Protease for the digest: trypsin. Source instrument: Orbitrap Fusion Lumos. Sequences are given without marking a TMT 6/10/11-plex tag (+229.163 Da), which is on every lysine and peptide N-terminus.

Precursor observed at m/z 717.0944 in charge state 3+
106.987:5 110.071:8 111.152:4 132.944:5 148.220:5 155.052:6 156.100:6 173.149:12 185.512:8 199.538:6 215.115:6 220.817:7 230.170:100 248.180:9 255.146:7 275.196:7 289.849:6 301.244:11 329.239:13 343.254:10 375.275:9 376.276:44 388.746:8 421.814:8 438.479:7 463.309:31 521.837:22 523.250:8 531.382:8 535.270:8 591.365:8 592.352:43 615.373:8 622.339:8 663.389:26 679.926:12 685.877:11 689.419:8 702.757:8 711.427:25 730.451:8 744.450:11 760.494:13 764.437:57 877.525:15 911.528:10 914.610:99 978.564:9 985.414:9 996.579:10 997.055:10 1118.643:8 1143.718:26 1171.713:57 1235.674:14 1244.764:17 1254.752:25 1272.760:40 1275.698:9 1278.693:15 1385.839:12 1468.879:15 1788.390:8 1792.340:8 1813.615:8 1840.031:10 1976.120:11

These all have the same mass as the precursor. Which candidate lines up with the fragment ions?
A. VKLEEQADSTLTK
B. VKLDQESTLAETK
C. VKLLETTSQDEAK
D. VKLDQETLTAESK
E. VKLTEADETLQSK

Option D, VKLDQETLTAESK. Ion matches (b and y): 2 for A, 7 for B, 2 for C, 14 for D and 4 for E.

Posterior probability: 0.99
Interpreted peaks: 230.170 = intact tag, 301.244 = a1, 329.239 = b1, 376.276 = y1, 463.309 = y2, 521.837 = b5++, 592.352 = y3, 663.389 = y4, 711.427 = prec-NH3+++, 764.437 = y5, 877.525 = y6, 914.610 = b4, 978.564 = y7, 1143.718 = a6, 1171.713 = b6, 1235.674 = y9, 1244.764 = a7, 1254.752 = b7-H2O, 1272.760 = b7, 1385.839 = b8, 1468.879 = b9-H2O